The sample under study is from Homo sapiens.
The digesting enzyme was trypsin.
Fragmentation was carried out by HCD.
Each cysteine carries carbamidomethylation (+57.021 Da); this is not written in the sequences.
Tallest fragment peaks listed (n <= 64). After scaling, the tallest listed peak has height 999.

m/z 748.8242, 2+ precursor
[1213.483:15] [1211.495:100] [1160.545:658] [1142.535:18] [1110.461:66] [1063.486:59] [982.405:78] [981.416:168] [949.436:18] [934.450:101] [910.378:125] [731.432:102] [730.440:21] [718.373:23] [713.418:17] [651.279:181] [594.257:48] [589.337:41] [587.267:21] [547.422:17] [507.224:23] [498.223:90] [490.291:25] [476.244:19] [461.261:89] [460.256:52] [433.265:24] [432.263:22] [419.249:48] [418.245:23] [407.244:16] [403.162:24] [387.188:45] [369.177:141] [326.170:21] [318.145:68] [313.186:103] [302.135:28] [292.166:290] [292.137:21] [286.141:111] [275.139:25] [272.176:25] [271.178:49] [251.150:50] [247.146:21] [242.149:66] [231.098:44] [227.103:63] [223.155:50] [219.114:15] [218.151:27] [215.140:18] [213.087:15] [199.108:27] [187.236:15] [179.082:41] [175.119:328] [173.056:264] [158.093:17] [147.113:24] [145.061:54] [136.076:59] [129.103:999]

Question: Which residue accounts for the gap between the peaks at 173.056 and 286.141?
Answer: The gap amounts to 113.085; the matching residue is leucine or isoleucine (L/I) at residue mass 113.084.

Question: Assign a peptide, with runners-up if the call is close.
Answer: (carb)-EITEACVGSCEAK
Assignment confidence: high, 99%
Not ruled out: none in contention

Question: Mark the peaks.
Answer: y1-H2O = 129.10, a1 = 145.06, y1 = 147.11, b1 = 173.06, y2 = 218.15, b2 = 286.14, TEA internal = 302.14, b3-H2O = 369.18, b3 = 387.19, b4-H2O = 498.22, y4 = 507.22, b5 = 587.27, y5 = 594.26, y6 = 651.28, y8 = 910.38, y9 = 981.42, y10 = 1110.46, y11 = 1211.50